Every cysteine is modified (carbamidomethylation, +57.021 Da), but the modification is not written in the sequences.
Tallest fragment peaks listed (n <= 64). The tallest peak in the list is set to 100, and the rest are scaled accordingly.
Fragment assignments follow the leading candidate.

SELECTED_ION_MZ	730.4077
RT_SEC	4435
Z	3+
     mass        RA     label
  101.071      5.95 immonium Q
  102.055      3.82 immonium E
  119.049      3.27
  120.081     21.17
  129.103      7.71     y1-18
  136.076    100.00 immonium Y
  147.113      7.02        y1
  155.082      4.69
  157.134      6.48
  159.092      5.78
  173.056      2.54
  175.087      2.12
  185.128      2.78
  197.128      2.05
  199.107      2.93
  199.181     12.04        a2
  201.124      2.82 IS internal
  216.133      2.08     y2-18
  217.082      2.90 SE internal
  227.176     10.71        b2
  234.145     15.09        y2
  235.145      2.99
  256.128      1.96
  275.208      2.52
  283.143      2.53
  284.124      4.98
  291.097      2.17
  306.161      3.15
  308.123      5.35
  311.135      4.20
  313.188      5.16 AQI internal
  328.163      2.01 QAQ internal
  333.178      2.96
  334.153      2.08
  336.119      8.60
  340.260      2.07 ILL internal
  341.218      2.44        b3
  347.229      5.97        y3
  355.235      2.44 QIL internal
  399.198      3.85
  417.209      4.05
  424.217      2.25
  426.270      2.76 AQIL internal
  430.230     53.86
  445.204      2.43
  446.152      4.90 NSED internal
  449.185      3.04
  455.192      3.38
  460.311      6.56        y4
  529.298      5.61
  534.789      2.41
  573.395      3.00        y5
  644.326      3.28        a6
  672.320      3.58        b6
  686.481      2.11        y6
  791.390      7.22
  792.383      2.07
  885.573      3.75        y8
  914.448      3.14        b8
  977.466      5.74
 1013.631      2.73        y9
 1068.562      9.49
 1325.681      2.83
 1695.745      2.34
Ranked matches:
1. LLNSEDIEYVQAQILLISK (high, 99%)
Modified residues: none
Chemical formula: C99H165N23O32
Calculated monoisotopic mass: 2188.1991 Da
Share of listed intensity explained: 52%
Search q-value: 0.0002
Protein: Permease (TPE_0415, S6A2R8)
Position in protein: 237-255

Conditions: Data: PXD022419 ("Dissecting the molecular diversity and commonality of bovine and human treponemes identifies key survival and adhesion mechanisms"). Sample details: organism: Treponema pedis; material: cell pellet. Enzyme used for proteolysis: trypsin. The experiment used Q Exactive as its mass spectrometer.